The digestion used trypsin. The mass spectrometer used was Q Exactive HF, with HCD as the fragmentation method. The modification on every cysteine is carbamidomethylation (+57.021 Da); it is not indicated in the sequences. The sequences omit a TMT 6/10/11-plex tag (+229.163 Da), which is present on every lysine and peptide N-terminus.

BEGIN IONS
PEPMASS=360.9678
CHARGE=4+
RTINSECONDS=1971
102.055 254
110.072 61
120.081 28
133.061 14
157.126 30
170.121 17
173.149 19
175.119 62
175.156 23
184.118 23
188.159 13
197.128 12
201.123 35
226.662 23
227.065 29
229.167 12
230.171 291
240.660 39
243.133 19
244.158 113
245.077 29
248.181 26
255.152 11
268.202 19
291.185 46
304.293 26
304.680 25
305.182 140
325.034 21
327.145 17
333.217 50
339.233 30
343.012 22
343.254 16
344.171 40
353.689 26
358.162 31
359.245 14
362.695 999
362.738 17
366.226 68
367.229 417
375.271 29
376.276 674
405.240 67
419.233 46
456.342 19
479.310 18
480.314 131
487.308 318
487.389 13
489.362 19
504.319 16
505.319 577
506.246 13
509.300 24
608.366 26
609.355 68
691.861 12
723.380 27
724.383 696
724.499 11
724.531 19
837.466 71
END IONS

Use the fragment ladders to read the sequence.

Precursor neutral mass is 1439.842 Da (m/z 360.9678, charge state 4+).

b fragments, read from the N-terminus, starting with one proton (1.007):
b1 367.229: +366.222 = H with the terminal +229.16
b2 480.314: +113.085 = L/I
b3 609.355: +129.041 = E
b4 724.383: +115.028 = D
b5 837.466: +113.083 = L/I
Last b ion to MH+ minus water: 585.37 = a gap (residues unknown)

Sequence with mass gaps: HLEDL<gap 585.37>. Each L may be isoleucine.

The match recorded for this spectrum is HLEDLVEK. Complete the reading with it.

VEK(+229.16) weighs 585.369, for the gap of 585.37.
The peptide's calculated mass is 1439.839 Da.

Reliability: 0.99
Interpreted peaks: immonium E 102.055 | immonium H 110.072 | b1++ 184.118 | internal ED-H2O 227.065 | tag ion 230.171 | b2++ 240.660 | internal LE 243.133 | y2-H2O++ 244.158 | internal ED 245.077 | b3++ 305.182 | a1+ 339.233 | b4-H2O++ 353.689 | internal LED 358.162 | b4++ 362.695 | b1+ 367.229 | y1+ 376.276 | b5++ 419.233 | b2+ 480.314 | y2-H2O+ 487.308 | y2+ 505.319 | b3+ 609.355 | b4+ 724.383 | b5+ 837.466